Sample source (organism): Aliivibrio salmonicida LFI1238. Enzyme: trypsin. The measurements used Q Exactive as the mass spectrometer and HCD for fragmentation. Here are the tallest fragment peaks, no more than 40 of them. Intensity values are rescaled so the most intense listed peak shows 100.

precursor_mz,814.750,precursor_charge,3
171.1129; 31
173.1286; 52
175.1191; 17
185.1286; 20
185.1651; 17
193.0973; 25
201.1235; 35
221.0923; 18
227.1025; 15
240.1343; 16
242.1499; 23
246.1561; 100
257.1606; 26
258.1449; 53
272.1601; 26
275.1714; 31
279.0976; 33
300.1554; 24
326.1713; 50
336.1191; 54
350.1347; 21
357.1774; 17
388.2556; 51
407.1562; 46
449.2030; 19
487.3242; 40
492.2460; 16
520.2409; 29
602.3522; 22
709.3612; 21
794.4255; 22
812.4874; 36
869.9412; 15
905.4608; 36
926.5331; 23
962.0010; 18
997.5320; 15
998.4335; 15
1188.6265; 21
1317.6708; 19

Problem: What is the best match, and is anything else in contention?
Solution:
1. IGYDAIALGNHEFDNPLDVLQK (prob. 99%)

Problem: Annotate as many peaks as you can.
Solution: b2 at 171.1129, ALG internal at 242.1499, y2-H2O at 257.1606, y2-NH3 at 258.1449, y2 at 275.1714, DAI internal at 300.1554, PLD internal at 326.1713, GYD internal at 336.1191, YDA internal at 350.1347, y3 at 388.2556, GYDA internal at 407.1562, b4 at 449.2030, y4 at 487.3242, a5 at 492.2460, b5 at 520.2409, y5 at 602.3522, y7 at 812.4874, y15++ at 869.9412, y16++ at 905.4608, y8 at 926.5331, y17++ at 962.0010, y10 at 1188.6265, y11 at 1317.6708

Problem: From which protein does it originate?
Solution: 5'-nucleotidase (nutA, B6EHI5), residues 111 to 132.

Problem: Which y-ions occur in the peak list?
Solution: y2, y3, y4, y5, y7, y8, y10, y11, y15, y16 and y17.

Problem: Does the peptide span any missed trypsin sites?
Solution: No, none.

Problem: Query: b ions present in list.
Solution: b2, b4 and b5.